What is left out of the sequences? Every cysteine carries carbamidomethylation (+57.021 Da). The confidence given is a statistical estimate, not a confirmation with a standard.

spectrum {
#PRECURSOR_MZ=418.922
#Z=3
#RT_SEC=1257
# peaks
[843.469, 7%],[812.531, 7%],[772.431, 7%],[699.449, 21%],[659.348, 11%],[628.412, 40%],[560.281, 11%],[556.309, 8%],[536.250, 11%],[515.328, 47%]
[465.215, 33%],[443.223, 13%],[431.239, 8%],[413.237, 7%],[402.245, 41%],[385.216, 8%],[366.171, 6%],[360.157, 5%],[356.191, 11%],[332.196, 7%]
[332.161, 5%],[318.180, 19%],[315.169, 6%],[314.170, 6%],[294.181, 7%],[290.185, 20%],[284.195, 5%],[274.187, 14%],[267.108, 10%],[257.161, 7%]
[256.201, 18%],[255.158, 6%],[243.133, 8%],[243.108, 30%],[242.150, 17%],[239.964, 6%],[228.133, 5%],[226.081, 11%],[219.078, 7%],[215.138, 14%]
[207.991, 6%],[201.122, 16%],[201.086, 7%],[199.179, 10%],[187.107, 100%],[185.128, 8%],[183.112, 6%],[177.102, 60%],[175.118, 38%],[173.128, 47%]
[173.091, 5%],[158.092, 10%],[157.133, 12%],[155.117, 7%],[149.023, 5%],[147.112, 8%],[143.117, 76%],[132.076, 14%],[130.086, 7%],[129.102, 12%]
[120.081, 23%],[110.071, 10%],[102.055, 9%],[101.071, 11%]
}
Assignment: SLNQLALLQVR
Posterior probability: 99%
Alternatives: none in contention
Theoretical neutral mass: 1253.7456 Da; Matched intensity: 34%; Measured neutral mass: 1253.744 Da; Residues the ladder does not order: S1-L2
Peak assignments: 101.071 [Imm-Q], 158.092 [y1-NH3], 173.128 [a2], 175.118 [y1], 183.112 [b2-H2O], 201.122 [b2], 257.161 [y2-NH3], 274.187 [y2], 315.169 [b3], 356.191 [LNQ internal], 385.216 [y3-NH3], 402.245 [y3], 443.223 [b4], 515.328 [y4], 556.309 [b5], 628.412 [y5], 699.449 [y6], 812.531 [y7]

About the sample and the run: Digest: trypsin. Peptides were fragmented with HCD and the spectra were recorded on Q Exactive HF.